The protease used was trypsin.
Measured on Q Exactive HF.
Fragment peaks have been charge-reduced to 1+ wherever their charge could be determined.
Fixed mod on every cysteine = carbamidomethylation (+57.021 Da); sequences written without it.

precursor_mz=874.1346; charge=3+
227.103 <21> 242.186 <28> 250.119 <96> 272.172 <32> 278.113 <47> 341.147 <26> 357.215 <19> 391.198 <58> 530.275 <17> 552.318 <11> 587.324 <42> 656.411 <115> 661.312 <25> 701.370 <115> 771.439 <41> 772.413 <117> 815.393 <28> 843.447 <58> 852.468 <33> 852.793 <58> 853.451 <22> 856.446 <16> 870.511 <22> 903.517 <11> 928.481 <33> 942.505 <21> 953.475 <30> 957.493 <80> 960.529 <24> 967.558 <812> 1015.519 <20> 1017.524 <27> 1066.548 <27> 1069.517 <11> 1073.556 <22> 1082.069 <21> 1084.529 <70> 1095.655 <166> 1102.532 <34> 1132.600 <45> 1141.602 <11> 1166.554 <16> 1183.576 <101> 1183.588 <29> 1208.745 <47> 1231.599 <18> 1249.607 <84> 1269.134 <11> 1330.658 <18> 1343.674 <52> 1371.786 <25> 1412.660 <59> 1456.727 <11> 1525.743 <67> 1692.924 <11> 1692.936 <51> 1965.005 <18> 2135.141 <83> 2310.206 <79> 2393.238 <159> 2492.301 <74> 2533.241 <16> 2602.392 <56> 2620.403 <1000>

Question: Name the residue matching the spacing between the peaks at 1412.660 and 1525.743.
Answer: Taking the difference yields 113.083, in agreement with leucine or isoleucine (L/I), residue mass 113.084.

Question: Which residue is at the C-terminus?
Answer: Arginine, i.e. R.

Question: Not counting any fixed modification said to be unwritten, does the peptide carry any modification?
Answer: No.

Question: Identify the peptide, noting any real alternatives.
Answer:
- KVEESQNISSFYLKPVDGITLPR - 0.99

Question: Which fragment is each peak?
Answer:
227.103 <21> [?] 242.186 <28> [int. LK] 250.119 <96> [?] 272.172 <32> [y2] 278.113 <47> [?] 341.147 <26> [?] 357.215 <19> [b3] 391.198 <58> [?] 530.275 <17> [?] 552.318 <11> [int. FYLK] 587.324 <42> [?] 656.411 <115> [y6] 661.312 <25> [?] 701.370 <115> [?] 771.439 <41> [y7] 772.413 <117> [?] 815.393 <28> [b7] 843.447 <58> [?] 852.468 <33> [?] 852.793 <58> [?] 853.451 <22> [?] 856.446 <16> [?] 870.511 <22> [y8] 903.517 <11> [y16++] 928.481 <33> [b8] 942.505 <21> [?] 953.475 <30> [?] 957.493 <80> [?] 960.529 <24> [y17++] 967.558 <812> [y9] 1015.519 <20> [b9] 1017.524 <27> [?] 1066.548 <27> [?] 1069.517 <11> [?] 1073.556 <22> [?] 1082.069 <21> [?] 1084.529 <70> [b10-H2O] 1095.655 <166> [y10] 1102.532 <34> [b10] 1132.600 <45> [y20++] 1141.602 <11> [?] 1166.554 <16> [?] 1183.576 <101> [?] 1183.588 <29> [?] 1208.745 <47> [y11] 1231.599 <18> [b11-H2O] 1249.607 <84> [b11] 1269.134 <11> [?] 1330.658 <18> [?] 1343.674 <52> [?] 1371.786 <25> [y12] 1412.660 <59> [b12] 1456.727 <11> [?] 1525.743 <67> [b13] 1692.924 <11> [?] 1692.936 <51> [y15] 1965.005 <18> [b17] 2135.141 <83> [b19] 2310.206 <79> [?] 2393.238 <159> [y21] 2492.301 <74> [y22] 2533.241 <16> [?] 2602.392 <56> [?] 2620.403 <1000> [p]

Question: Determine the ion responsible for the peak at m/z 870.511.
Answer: m/z 870.511 corresponds to y8, i.e. the last 8 residues (VDGITLPR), charge 1+.

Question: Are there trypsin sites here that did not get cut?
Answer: The sequence shows 1: after K1.

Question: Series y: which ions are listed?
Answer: y2, y6, y7, y8, y9, y10, y11, y12, y15, y16, y17, y20, y21 and y22.

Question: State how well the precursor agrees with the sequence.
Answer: With a calculated m/z of 874.1375, the error comes to -3.4 ppm.